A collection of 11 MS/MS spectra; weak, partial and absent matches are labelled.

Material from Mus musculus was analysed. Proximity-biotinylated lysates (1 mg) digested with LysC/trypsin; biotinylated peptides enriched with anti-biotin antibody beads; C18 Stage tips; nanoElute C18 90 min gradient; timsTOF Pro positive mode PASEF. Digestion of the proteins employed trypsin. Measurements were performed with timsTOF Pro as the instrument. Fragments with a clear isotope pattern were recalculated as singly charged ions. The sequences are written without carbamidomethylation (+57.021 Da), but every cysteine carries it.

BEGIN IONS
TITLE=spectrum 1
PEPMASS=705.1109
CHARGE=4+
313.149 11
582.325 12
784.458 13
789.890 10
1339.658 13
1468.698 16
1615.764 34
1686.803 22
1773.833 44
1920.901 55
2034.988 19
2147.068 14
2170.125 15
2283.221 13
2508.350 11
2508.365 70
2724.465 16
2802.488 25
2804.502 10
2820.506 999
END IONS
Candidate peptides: {"ALGGLSTALLFSAFEAWYIHEHVER": 0.90}
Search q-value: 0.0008
From protein: Molybdate-anion transporter (Mfsd5, Q921Y4)
Marked peaks: 582.325 b7-18; 784.458 b9; 1339.658 y10; 1468.698 y11; 1615.764 y12; 1686.803 y13; 1773.833 y14; 1920.901 y15; 2147.068 y17

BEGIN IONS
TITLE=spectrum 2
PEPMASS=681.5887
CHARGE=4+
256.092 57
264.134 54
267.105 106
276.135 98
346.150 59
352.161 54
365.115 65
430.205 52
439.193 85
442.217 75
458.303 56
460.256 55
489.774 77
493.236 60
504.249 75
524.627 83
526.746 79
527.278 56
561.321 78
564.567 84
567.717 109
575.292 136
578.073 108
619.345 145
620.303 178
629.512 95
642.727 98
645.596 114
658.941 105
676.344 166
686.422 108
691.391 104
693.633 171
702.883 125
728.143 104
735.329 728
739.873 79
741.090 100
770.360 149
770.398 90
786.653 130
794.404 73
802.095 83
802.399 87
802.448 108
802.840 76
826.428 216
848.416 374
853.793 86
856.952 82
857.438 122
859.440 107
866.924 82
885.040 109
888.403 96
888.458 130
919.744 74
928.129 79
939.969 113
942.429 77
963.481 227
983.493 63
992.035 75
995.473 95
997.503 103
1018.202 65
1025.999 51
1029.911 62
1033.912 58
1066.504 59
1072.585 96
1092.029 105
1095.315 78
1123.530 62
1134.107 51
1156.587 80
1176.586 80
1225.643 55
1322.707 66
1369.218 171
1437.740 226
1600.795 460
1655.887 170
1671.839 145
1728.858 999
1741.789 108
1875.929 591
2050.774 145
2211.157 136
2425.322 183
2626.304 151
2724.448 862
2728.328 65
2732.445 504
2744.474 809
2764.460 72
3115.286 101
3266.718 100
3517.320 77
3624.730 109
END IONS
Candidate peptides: {"KDTFGADIFGAYDVLFHHWLQSR": 0.90}
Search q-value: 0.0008
From protein: Maestro heat-like repeat-containing protein family member 1 (Mroh1, E0CZ22)
Marked peaks: 276.135 internal-FGA; 439.193 internal-FGAY; 526.746 b10^2; 620.303 b6; 735.329 b7; 826.428 y6; 848.416 b8; 963.481 y7; 995.473 b9; 1123.530 b11; 1322.707 y10; 1437.740 y11; 1600.795 y12; 1671.839 y13; 1728.858 y14; 1875.929 y15

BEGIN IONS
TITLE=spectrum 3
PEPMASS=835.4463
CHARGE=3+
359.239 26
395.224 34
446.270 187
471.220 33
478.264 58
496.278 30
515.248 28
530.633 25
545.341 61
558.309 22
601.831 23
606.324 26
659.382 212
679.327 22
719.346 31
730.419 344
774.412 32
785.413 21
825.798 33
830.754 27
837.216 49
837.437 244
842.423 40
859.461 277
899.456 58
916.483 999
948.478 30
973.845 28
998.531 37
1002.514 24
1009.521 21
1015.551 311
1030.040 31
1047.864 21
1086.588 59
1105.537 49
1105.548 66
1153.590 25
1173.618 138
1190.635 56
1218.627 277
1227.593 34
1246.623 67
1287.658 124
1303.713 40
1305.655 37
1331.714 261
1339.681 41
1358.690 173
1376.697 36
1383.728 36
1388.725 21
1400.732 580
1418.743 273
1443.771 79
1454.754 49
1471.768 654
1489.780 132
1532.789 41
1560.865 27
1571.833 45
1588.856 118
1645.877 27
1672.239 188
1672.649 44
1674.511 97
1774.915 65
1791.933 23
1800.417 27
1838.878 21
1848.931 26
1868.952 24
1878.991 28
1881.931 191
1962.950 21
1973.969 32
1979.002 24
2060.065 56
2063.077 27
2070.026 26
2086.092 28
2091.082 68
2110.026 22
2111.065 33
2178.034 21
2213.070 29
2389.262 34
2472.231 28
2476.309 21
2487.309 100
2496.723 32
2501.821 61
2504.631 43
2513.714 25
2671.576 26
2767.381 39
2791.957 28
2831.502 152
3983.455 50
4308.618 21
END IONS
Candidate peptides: {"ISWLFHYSALLSAVGEANVSLAR": 0.99}
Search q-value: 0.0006
From protein: L-threonine 3-dehydrogenase, mitochondrial (Tdh, Q8K3F7)
Marked peaks: 359.239 y3; 446.270 y4; 545.341 y5; 659.382 y6; 730.419 y7; 859.461 y8; 899.456 y9-17; 916.483 y9; 998.531 y10-17; 1015.551 y10; 1030.040 b19^2; 1086.588 y11; 1105.548 b9; 1173.618 y12; 1190.635 a10; 1218.627 b10; 1303.713 a11; 1331.714 b11; 1400.732 b12-18; 1418.743 b12; 1471.768 b13-18; 1489.780 b13; 1588.856 b14; 1645.877 b15; 1774.915 b16

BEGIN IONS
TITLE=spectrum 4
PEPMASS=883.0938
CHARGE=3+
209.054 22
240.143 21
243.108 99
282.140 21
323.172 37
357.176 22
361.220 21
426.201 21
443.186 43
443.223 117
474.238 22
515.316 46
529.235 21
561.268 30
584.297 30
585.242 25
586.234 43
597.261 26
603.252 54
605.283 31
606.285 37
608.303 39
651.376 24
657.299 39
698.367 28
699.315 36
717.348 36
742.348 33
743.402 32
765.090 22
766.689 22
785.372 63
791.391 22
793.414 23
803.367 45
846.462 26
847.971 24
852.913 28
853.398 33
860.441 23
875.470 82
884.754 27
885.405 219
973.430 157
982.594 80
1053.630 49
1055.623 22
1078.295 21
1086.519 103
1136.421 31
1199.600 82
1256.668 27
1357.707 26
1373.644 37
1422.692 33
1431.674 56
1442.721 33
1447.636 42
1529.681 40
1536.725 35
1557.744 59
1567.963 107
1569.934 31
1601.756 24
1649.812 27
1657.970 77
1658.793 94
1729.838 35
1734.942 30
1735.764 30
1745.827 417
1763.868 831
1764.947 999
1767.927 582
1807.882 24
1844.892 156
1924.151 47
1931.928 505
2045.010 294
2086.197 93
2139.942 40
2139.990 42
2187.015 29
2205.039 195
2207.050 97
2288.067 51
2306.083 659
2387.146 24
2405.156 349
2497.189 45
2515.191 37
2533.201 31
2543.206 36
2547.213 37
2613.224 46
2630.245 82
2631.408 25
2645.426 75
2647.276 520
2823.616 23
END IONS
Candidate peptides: {"NQVTCLSVSTDGSVLLSGSHDESVR": 0.99}
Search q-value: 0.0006
From protein: WD repeat-containing protein 18 (Wdr18, Q4VBE8)
Marked peaks: 243.108 b2; 361.220 y3; 426.201 b4-17; 443.223 b4; 474.238 internal-VTCL; 585.242 b5-18; 603.252 b5; 605.283 y5; 699.315 b6-17; 742.348 y6; 803.367 b7; 885.405 b8-17; 973.430 y9; 1086.519 y10; 1199.600 y11; 1442.721 y14; 1557.744 y15; 1658.793 y16; 1745.827 y17; 1844.892 y18; 1931.928 y19; 2045.010 y20; 2139.990 b21-18; 2187.015 y21-18; 2205.039 y21; 2288.067 y22-18; 2306.083 y22; 2387.146 y23-18; 2405.156 y23; 2515.191 y24-18; 2533.201 y24

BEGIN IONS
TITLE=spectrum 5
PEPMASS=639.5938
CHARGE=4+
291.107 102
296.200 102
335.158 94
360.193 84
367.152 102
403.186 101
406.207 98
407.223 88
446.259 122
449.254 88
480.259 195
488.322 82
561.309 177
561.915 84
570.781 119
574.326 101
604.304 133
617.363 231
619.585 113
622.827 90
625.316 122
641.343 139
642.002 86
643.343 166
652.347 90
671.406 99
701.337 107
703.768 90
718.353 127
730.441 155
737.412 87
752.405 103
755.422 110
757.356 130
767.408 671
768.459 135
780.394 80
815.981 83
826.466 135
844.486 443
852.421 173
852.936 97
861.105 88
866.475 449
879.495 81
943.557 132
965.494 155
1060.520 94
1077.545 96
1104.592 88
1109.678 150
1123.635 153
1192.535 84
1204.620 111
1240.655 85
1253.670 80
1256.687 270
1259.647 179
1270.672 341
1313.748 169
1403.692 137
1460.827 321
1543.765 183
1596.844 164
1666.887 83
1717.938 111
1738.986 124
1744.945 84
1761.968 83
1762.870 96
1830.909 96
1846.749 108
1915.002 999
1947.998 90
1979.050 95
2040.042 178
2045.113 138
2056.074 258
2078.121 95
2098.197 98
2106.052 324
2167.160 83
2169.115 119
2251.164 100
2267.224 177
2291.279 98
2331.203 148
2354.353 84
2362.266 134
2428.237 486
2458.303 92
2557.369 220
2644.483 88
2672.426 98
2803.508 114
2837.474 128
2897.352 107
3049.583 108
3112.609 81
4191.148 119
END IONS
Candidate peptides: {"KPPKPQLM[Oxidation]ANYYNKVSTVFWK": 0.60, "other": 0.40}
Marked peaks: 480.259 y3; 561.309 b10^2; 767.408 y6; 866.475 y7; 1104.592 b10-17; 1253.670 y10-18; 1543.765 b13-18

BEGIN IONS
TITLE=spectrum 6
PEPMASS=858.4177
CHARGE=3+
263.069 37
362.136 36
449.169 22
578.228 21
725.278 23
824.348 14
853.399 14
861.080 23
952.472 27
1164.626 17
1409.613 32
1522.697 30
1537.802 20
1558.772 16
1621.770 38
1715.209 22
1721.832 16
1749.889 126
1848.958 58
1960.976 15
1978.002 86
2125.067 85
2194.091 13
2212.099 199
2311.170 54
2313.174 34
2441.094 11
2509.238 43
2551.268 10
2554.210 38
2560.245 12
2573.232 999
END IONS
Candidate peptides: {"DM[Oxidation]VSFEVPDHHVLVTASNDGFIK": 0.90}
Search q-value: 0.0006
From protein: p21-activated protein kinase-interacting protein 1 (Pak1ip1, Q9DCE5)
Marked peaks: 263.069 b2; 362.136 b3; 449.169 b4; 578.228 b5-18; 725.278 b6; 824.348 b7; 952.472 y9; 1164.626 y11; 1409.613 b12; 1522.697 b13; 1537.802 y14; 1621.770 b14; 1749.889 y16; 1848.958 y17; 1960.976 y18-17; 1978.002 y18; 2125.067 y19; 2194.091 y20-18; 2212.099 y20; 2311.170 y21; 2573.232 precursor

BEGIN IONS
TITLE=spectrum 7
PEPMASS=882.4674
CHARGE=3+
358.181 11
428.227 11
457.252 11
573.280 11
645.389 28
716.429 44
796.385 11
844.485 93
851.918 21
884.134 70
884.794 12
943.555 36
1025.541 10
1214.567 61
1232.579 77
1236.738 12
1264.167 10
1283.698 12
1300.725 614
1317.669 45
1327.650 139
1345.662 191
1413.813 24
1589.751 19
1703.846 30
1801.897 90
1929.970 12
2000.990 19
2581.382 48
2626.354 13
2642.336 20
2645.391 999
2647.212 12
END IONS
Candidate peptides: {"AVAWLHDHAGSSIPM[Oxidation]LVQAANSLLK": 0.90}
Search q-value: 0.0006
From protein: von Willebrand factor A domain-containing protein 5A (Vwa5a, Q99KC8)
Marked peaks: 358.181 internal-IPM[Oxidation]; 428.227 b4; 573.280 b11^2; 645.389 y6; 716.429 y7; 844.485 y8; 851.918 b16^2; 943.555 y9; 1214.567 b12-18; 1232.579 b12; 1283.698 y12-17; 1300.725 y12; 1317.669 a13; 1327.650 b13-18; 1345.662 b13; 1413.813 y13; 1589.751 b15; 1801.897 b17; 1929.970 b18; 2000.990 b19; 2645.391 precursor

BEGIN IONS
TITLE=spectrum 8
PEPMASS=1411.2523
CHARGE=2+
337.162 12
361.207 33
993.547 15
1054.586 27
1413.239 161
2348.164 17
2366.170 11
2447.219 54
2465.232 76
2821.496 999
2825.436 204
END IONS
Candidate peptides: {"GHAAPILYAVWAEAGFLPEAELLNLR": 0.60, "other": 0.40}
Marked peaks: 337.162 b4; 993.547 b10; 1054.586 y9; 2821.496 precursor

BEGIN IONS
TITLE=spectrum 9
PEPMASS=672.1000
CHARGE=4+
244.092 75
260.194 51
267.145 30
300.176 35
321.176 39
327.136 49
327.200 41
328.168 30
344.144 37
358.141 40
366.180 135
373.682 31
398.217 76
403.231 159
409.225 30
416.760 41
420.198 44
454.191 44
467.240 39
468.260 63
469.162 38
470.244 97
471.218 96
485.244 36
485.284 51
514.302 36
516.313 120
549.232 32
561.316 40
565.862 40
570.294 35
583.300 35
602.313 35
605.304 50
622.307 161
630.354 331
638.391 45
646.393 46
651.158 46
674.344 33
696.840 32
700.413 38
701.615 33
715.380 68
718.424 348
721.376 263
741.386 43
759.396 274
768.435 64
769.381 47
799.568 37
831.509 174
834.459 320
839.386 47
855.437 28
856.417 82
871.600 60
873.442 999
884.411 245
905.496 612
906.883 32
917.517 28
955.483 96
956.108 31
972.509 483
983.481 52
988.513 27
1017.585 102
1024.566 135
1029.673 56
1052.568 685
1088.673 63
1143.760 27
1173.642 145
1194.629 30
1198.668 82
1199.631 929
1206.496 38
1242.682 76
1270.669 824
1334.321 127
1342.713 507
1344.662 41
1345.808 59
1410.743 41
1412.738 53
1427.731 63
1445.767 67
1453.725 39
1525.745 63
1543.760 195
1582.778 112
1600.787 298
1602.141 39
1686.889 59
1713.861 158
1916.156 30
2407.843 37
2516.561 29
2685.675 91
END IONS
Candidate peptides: {"HFISHVLAFFAASDGIVNENLVER": 0.99}
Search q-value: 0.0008
From protein: Ribonucleoside-diphosphate reductase subunit M2 (Rrm2, P11157)
Marked peaks: 244.092 internal-NE; 327.200 internal-IVN; 366.180 internal-AFF; 398.217 b3; 403.231 y3; 467.240 b4-18; 471.218 internal-NENL; 485.244 b4; 516.313 y4; 622.307 b5; 630.354 y5; 721.376 b6; 741.386 y6-18; 759.396 y6; 834.459 b7; 856.417 y7-17; 873.442 y7; 905.496 b8; 955.483 y8-17; 972.509 y8; 1024.566 a9; 1052.568 b9; 1199.631 b10; 1242.682 a11; 1270.669 b11; 1344.662 y12; 1525.745 b14-18; 1543.760 b14; 1582.778 b15-18; 1600.787 b15; 1713.861 b16

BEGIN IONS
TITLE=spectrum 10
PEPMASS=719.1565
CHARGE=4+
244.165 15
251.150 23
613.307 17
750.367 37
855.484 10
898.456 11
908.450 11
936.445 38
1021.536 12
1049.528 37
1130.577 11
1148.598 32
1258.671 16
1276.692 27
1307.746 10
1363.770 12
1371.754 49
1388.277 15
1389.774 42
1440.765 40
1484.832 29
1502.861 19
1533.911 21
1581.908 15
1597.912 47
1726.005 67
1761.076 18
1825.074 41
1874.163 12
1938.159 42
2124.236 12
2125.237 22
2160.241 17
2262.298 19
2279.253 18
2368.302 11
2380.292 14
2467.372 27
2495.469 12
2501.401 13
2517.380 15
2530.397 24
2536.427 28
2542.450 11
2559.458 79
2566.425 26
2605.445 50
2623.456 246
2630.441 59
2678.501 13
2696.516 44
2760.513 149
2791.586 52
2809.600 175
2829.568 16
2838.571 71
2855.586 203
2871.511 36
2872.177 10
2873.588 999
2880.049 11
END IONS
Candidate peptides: {"LHSFQHWLVKLIIKQM[Oxidation]M[Oxidation]LIHTPK": 0.99}
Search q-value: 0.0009
Marked peaks: 244.165 y2; 251.150 b2; 613.307 b5; 750.367 b6; 908.450 a7; 936.445 b7; 1021.536 a8; 1049.528 b8; 1130.577 y9; 1148.598 b9; 1258.671 y10; 1276.692 b10; 1307.746 y11-64; 1371.754 y11; 1389.774 b11; 1484.832 y12; 1502.861 b12; 1533.911 y13-64; 1597.912 y13; 1726.005 y14; 1761.076 y15-64; 1825.074 y15; 1874.163 y16-64; 1938.159 y16; 2124.236 y17; 2125.237 y17+i; 2279.253 b18; 2536.427 y20; 2559.458 y21-64; 2605.445 y21-18; 2623.456 y21; 2630.441 b21; 2696.516 y22-64; 2760.513 y22; 2873.588 precursor

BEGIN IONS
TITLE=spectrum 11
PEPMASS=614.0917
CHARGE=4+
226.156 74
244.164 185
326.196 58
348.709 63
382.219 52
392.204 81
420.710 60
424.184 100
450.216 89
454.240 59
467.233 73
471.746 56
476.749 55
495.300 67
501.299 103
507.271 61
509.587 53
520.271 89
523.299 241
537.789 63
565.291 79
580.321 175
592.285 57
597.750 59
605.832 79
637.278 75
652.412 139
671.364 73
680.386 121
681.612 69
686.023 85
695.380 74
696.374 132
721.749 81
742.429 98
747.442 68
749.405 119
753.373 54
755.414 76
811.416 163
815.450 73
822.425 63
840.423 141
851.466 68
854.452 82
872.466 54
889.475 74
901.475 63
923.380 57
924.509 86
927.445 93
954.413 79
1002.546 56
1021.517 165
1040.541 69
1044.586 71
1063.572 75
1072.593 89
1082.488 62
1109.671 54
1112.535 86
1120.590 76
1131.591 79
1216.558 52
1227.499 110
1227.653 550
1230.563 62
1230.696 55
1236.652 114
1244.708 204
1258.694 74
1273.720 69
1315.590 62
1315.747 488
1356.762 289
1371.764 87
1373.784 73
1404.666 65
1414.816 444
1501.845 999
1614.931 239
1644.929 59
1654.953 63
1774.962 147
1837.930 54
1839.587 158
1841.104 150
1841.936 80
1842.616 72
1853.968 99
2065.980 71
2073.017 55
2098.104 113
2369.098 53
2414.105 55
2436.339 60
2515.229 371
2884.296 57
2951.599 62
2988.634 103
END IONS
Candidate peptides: {"SGKHIGVCISVANNRLFVGSIPK": 0.99}
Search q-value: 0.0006
From protein: Heterogeneous nuclear ribonucleoprotein Q (Syncrip, Q7TMK9)
Marked peaks: 226.156 y2-18; 244.164 y2; 392.204 b4-18; 476.749 b9^2; 495.300 a5; 501.299 y5; 520.271 b10^2; 523.299 b5; 580.321 b6; 742.429 y14-18^2; 747.442 y7; 1021.517 b10-18; 1040.541 b20-17^2; 1120.590 b11-18; 1244.708 y11; 1315.747 y12; 1414.816 y13; 1501.845 y14; 1614.931 y15; 1774.962 y16; 1853.968 b17